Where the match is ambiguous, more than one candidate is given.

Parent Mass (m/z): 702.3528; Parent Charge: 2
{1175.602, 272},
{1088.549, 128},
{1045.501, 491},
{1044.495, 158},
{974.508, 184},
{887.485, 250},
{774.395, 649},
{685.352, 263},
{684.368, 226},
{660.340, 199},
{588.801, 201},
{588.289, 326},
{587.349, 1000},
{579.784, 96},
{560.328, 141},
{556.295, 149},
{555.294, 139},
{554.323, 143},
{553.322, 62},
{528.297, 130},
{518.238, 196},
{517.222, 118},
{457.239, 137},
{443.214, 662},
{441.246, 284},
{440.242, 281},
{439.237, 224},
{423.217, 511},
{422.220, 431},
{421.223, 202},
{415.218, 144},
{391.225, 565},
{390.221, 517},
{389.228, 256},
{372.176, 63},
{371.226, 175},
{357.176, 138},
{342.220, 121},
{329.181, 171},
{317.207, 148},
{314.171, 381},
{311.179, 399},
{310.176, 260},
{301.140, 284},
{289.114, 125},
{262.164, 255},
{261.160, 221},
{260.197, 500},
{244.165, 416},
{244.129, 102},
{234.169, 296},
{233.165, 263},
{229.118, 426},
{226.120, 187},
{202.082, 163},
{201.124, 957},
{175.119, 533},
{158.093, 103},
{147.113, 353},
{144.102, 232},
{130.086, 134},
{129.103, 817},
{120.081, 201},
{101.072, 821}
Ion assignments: {"147.113": "y_1+ +K", "244.165": "y_2+ +P", "518.238": "y_4+ +NC(+57.02)", "774.395": "y_6+ +AK(+57.02)", "887.485": "y_7+ +I", "974.508": "y_8+ +S", "1088.549": "y_9+ +N", "1175.602": "y_10+ +S", "588.289": "y_10++", "229.118": "b_2+ +DI", "517.222": "b_5+ +SNS", "129.103": "y_1-H2O+", "130.086": "y_1-NH3+", "579.784": "y_10-NH3++", "201.124": "a_2+", "289.114": "SNS internal"}
Best match: DISNSIAK(+57.02)NC(+57.02)PK, probability 0.75
Neutral mass: 1402.691 Da

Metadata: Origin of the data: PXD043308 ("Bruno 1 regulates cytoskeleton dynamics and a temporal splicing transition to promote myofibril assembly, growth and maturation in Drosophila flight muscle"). Sampled organism(s): Drosophila melanogaster. Sample details: material: flight muscle. Peptides were generated by digestion with trypsin. Mass spectrometer Q Exactive HF, fragmentation HCD.